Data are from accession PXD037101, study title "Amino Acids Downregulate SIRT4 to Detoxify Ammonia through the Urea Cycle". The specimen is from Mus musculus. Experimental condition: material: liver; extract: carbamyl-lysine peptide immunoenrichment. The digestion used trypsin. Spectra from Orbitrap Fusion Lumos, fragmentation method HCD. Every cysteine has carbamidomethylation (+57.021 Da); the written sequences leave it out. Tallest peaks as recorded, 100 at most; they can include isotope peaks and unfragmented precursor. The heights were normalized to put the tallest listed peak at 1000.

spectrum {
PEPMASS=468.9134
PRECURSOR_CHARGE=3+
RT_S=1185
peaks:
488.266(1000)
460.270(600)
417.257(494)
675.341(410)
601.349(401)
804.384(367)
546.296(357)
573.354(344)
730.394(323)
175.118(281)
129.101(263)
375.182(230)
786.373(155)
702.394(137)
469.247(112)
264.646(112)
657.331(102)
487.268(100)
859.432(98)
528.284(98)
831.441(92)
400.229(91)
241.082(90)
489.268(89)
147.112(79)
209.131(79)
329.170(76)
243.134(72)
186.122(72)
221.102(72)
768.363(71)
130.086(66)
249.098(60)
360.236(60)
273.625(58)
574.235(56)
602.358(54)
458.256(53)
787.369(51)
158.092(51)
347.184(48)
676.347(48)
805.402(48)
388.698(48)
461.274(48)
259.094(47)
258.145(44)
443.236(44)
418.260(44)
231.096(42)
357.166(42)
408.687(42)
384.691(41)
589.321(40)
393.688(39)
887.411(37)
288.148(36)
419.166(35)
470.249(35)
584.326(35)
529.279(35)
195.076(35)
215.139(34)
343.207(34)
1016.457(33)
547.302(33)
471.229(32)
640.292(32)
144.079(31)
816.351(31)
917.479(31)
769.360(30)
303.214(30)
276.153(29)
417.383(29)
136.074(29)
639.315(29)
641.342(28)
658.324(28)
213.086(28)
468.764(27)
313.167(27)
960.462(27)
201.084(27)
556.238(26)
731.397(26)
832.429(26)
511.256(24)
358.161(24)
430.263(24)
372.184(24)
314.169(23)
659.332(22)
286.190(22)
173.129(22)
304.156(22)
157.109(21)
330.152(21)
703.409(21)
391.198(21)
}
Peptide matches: {"RMSLIEEEGGKR": "near certain, 99%"}
Calculated monoisotopic mass: 1403.7191 Da
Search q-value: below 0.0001
Protein: Glycogen phosphorylase, liver form (Pygl, Q9ET01)
Taxon: Mus musculus
Neutral mass: 1403.718 Da
Order taken from the database: R1-M2
Interpreted peaks:
m/z 175.118: y1
m/z 303.214: y2
m/z 360.236: y3
m/z 417.257: y4
m/z 209.131: y4++
m/z 546.296: y5
m/z 675.341: y6
m/z 804.384: y7
m/z 917.479: y8
m/z 288.148: b2
m/z 375.182: b3
m/z 488.266: b4
m/z 601.349: b5
m/z 730.394: b6
m/z 859.432: b7
m/z 157.109: y1-H2O
m/z 158.092: y1-NH3
m/z 286.190: y2-NH3
m/z 343.207: y3-NH3
m/z 400.229: y4-NH3
m/z 528.284: y5-H2O
m/z 529.279: y5-NH3
m/z 264.646: y5-H2O++
m/z 657.331: y6-H2O
m/z 658.324: y6-NH3
m/z 329.170: y6-H2O++
m/z 786.373: y7-H2O
m/z 393.688: y7-H2O++
m/z 357.166: b3-H2O
m/z 358.161: b3-NH3
m/z 584.326: b5-NH3
m/z 347.184: a3
m/z 460.270: a4
m/z 573.354: a5
m/z 702.394: a6
m/z 831.441: a7
m/z 186.122: internal-GK
m/z 215.139: internal-IE-CO
m/z 231.096: internal-EE-CO
m/z 241.082: internal-EE-H2O
m/z 243.134: internal-IE
m/z 259.094: internal-EE
m/z 418.260: y4 iso1
m/z 461.274: a4 iso1
m/z 489.268: b4 iso1
m/z 547.302: y5 iso1
m/z 602.358: b5 iso1
m/z 659.332: y6-NH3 iso1
m/z 676.347: y6 iso1
m/z 731.397: b6 iso1
m/z 787.369: y7-H2O iso1